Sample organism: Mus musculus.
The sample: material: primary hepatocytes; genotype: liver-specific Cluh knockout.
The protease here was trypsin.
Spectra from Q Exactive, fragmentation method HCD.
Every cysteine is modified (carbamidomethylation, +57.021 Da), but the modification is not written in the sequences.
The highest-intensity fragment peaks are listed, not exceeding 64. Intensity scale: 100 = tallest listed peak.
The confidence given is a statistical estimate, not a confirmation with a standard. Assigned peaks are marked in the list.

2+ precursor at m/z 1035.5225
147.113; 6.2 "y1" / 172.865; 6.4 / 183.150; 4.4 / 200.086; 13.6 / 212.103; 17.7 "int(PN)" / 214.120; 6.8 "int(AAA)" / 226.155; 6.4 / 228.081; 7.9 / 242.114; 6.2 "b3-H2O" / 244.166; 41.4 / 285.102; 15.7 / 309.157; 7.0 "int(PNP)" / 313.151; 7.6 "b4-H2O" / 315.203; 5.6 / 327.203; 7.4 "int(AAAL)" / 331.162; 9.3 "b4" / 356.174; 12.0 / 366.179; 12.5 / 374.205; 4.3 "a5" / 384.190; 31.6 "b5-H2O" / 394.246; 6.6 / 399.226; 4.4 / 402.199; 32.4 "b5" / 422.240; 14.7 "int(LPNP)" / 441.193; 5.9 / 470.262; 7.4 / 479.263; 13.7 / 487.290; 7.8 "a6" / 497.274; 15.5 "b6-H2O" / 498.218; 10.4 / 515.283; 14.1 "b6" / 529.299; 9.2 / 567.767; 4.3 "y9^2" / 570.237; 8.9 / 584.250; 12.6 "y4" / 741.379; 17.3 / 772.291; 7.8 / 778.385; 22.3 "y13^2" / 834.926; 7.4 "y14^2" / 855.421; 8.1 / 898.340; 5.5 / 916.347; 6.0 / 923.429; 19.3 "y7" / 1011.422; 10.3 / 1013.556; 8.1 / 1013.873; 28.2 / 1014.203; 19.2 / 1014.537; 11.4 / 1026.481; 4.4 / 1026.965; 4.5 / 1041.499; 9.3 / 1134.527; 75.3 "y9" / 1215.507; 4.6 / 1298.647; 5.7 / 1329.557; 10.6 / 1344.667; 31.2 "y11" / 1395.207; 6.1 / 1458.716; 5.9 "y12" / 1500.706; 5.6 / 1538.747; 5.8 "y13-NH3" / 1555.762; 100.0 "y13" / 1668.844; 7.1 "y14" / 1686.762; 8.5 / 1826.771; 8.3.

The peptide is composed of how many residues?
Its length is 19 residues.

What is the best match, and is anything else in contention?
STAAALPNPIPNPEICYNK
Match confidence: 0.99

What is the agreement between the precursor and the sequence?
Calc. m/z 1035.5199, error +2.5 ppm.

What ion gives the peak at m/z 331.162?
mz=331.162; ion=b4; description=the first 4 residues (STAA), charge 1+

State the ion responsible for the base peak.
The peak at m/z 1555.762 belongs to y13, i.e. the last 13 residues (PNPIPNPEICYNK), charge 1+.

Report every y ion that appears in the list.
y1, y4, y7, y9, y11, y12, y13 and y14.